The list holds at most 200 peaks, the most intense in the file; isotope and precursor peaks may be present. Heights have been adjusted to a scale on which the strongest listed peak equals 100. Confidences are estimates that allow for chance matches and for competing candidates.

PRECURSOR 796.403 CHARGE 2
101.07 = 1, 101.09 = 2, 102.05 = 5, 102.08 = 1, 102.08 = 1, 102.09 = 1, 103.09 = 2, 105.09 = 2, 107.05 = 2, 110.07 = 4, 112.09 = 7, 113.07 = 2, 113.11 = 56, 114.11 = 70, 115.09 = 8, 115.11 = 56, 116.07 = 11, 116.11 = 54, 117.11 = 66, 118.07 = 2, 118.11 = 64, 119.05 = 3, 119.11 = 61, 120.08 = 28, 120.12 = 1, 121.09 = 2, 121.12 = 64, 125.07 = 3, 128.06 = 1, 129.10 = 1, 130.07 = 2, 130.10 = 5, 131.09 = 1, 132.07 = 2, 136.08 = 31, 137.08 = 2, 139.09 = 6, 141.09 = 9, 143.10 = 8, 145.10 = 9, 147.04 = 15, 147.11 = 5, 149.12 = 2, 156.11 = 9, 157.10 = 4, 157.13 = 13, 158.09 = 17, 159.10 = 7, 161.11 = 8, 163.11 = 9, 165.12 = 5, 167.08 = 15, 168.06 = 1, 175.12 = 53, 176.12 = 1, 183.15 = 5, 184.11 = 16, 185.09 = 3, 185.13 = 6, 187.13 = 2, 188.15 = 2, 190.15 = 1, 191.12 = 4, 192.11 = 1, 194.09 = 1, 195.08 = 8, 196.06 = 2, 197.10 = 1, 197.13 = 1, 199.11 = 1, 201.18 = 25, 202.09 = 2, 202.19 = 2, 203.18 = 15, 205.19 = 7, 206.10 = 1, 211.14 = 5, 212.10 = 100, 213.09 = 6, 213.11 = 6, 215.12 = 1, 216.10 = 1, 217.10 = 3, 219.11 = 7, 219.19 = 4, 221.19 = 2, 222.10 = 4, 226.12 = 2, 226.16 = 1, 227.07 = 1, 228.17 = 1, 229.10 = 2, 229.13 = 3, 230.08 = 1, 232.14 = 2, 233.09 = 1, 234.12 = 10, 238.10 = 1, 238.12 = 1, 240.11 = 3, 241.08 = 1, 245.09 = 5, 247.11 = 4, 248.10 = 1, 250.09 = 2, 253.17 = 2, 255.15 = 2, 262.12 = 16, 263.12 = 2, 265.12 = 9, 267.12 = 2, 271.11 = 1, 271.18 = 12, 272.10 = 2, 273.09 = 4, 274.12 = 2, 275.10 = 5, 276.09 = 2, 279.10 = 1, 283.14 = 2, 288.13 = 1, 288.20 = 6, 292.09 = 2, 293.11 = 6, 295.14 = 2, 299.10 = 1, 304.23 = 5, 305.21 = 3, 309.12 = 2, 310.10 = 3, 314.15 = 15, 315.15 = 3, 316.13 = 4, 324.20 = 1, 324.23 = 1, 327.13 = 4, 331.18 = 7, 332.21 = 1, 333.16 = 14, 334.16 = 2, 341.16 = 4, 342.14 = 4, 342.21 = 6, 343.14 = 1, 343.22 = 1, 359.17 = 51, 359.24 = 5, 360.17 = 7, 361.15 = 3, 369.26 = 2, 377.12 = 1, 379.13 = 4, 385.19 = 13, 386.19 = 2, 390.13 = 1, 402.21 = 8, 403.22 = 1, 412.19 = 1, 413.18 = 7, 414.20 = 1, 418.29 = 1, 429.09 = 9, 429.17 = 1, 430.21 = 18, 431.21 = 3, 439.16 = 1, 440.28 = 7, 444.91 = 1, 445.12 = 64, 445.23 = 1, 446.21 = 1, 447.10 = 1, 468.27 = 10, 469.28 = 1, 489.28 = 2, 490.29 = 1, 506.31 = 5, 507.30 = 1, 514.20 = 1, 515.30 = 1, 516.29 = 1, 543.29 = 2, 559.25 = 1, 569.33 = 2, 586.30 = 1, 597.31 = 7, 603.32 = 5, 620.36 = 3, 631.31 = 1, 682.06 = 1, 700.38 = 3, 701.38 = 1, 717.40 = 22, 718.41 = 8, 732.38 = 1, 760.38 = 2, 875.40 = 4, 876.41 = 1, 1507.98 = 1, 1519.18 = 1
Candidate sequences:
- (itraq8)-YEYDPNFAIR | 99%
Modified residues: an iTRAQ 8-plex tag on the N-terminus | Elemental formula: C67[13C]7H106N17[15N]O21 | Monoisotopic mass: 1590.7985 Da
Explained peaks: imm E 102.05, imm R-NH3 112.09, reporter 113.11, reporter 114.11, reporter 115.11, reporter 116.11, reporter 117.11, reporter 118.11, reporter 119.11, reporter 120.12, reporter 121.12, imm Y 136.08, imm Y M+1 137.08, y1-NH3 158.09, y1 175.12, y1 M+1 176.12, y2-NH3 271.18, y2 288.20, intact tag 305.21, int DPN 327.13, int NFA 333.16, int NFA M+1 334.16, y3-NH3 342.21, y3-NH3 M+1 343.22, int PNF 359.17, y3 359.24, int PNF M+1 360.17, int PNFA 430.21, int PNFA M+1 431.21, a1 440.28, b1 468.27, b1 M+1 469.28, y4-NH3 489.28, y4-NH3 M+1 490.29, y4 506.31, int PNFAI 543.29, a2 569.33, b2 597.31, y5-NH3 603.32, y5 620.36, y6-NH3 700.38, y6-NH3 M+1 701.38, y6 717.40, y6 M+1 718.41, a3 732.38, b3 760.38, b4 875.40, b4 M+1 876.41

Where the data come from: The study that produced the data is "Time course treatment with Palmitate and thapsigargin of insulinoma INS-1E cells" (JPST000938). Sample source (organism): Rattus rattus. Recorded for this sample: material: INS-1E insulinoma cells; strain: INS-1E. The digest was prepared with trypsin. How were the spectra acquired? On LTQ Orbitrap Velos, using HCD.